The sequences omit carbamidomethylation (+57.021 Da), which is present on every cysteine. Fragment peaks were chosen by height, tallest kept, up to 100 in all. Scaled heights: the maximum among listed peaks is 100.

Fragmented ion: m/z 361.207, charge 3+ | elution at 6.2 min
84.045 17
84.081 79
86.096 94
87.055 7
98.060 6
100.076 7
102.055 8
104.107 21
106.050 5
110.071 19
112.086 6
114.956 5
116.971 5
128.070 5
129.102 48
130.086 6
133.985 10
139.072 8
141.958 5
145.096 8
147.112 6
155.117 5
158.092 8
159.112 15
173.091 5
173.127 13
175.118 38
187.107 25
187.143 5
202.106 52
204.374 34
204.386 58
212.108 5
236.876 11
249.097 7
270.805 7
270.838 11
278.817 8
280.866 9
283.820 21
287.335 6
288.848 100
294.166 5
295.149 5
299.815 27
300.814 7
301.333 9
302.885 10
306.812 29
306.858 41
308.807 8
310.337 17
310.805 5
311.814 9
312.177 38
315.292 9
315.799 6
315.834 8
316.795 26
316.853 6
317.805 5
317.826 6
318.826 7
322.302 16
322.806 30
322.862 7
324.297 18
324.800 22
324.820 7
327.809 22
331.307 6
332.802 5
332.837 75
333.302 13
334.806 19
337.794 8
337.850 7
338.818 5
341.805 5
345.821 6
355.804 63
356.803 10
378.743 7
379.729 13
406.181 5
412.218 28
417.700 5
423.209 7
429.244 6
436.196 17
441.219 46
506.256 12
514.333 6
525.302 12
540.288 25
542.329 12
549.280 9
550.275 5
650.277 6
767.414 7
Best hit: KSVNIVEHR 0.99
Mods: none
Bonds covered: 6 of 8
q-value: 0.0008
Protein match: Transcription elongation factor, mitochondrial (Tefm, Q5SSK3)
Position in protein: 98-106
Order not fixed by the main ion series: K1-V3
Labelled peaks: 175.12 (y(1)), 312.18 (y(2)), 441.22 (y(3)), 540.29 (y(4)), 767.41 (y(6)), 429.24 (b(4)), 542.33 (b(5)), 158.09 (y(1)-NH3), 294.17 (y(2)-H2O), 295.15 (y(2)-NH3), 423.21 (y(3)-H2O), 212.11 (y(3)-H2O²⁺), 412.22 (b(4)-NH3), 525.30 (b(5)-NH3), 514.33 (a(5)), 84.05 (immonium E-H2O), 84.08 (immonium K-NH3), 86.10 (immonium L/I), 87.06 (immonium N), 102.06 (immonium E), 110.07 (immonium H), 112.09 (immonium R-NH3)

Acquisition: Species sampled: Mus musculus. Experimental condition: genotype: wild type; treatment: anti-DBT antibody pull-down. The digesting enzyme was trypsin. Fragmentation: HCD; instrument: Q Exactive.